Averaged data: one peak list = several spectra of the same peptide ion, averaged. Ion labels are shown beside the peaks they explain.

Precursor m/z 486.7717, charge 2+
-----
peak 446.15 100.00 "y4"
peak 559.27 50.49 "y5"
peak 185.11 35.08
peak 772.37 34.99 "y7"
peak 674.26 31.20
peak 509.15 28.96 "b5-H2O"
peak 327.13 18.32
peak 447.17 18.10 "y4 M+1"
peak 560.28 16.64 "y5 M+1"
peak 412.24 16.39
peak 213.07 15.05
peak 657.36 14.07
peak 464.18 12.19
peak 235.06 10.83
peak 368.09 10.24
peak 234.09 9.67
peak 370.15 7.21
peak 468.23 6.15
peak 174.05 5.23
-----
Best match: EAVNLALDK
Estimated confidence: high
Other contenders: none
Order taken from the database: E1-A2, V3-N4, A6-K9

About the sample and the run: Derived from Zea mays. Acquired with HCD fragmentation. Fragment masses are of low resolution, good to about 0.5 m/z.